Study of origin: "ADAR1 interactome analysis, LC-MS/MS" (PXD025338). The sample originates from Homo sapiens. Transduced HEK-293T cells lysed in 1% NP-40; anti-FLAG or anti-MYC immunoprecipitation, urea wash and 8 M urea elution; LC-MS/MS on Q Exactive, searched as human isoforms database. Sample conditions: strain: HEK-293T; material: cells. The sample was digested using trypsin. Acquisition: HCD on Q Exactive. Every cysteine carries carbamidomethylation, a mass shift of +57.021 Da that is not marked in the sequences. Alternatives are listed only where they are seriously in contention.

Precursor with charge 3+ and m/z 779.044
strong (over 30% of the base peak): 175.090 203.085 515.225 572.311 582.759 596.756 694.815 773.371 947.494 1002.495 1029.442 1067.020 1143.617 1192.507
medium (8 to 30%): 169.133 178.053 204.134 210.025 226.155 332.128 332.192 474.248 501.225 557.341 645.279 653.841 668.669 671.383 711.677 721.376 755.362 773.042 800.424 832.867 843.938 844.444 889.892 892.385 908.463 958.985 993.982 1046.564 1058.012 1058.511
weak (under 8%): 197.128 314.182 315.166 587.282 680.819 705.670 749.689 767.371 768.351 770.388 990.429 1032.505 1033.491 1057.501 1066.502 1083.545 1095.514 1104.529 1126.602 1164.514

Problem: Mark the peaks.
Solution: 204.134 [y2], 332.192 [y3], 557.341 [y5], 671.383 [y6], 800.424 [y7], 947.494 [y8], 474.248 [y8^2], 1046.564 [y9], 1143.617 [y10], 572.311 [y10^2], 653.841 [y11^2], 843.938 [y14^2], 908.463 [y15^2], 958.985 [y16^2], 1002.495 [y17^2], 668.669 [y17^3], 1067.020 [y18^2], 755.362 [y19^3], 203.085 [b2], 332.128 [b3], 892.385 [b8], 1029.442 [b9], 515.225 [b9^2], 1192.507 [b10], 596.756 [b10^2], 645.279 [b11^2], 694.815 [b12^2], 768.351 [b13^2], 832.867 [b14^2], 889.892 [b15^2], 1066.502 [b18^2], 314.182 [y3-18], 315.166 [y3-17], 993.982 [y17-17^2], 1058.012 [y18-18^2], 1058.511 [y18-17^2], 1057.501 [b18-18^2], 175.090 [a2], 1164.514 [a10], 773.042 [p-18^3], 773.371 [p-17^3], 169.133 [int PV-28], 197.128 [int PV], 226.155 [int PK], 587.282 [int PVFEN], 844.444 [y14^2+i]

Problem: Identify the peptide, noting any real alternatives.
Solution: AMESTESRHYPVFENPKQGK 98%